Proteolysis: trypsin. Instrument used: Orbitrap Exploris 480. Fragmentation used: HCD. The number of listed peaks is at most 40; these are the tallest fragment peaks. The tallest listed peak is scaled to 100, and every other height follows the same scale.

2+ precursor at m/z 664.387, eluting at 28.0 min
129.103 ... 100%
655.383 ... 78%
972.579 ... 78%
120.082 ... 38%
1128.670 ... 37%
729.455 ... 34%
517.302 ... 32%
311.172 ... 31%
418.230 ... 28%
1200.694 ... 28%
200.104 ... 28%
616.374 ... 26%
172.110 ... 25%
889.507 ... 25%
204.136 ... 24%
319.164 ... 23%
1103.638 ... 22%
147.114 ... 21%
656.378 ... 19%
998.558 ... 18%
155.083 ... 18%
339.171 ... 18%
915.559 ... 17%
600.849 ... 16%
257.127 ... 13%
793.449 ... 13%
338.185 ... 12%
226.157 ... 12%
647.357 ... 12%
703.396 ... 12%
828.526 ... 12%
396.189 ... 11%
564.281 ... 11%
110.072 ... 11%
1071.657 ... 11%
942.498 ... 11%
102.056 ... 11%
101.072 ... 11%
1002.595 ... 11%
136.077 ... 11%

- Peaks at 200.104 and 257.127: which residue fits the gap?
  The match is glycine (G): gap 57.023, residue mass 57.021.

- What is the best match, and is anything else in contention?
  QAGVGSVLVVVDGK
Confidence: confident
Also possible: none in contention

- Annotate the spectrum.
  147.114: y(1)
204.136: y(2)
319.164: y(3)
418.230: y(4)
517.302: y(5)
616.374: y(6)
729.455: y(7)
828.526: y(8)
915.559: y(9)
972.579: y(10)
1071.657: y(11)
1128.670: y(12)
200.104: b(2)
257.127: b(3)
129.103: y(1)-H2O
338.185: b(4)-H2O
339.171: b(4)-NH3
396.189: b(5)-NH3
101.072: a(1)
172.110: a(2)
655.383: parent-H2O(2+)

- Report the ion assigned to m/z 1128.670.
  m/z 1128.670: y(12), the last 12 residues (GVGSVLVVVDGK), charge 1+.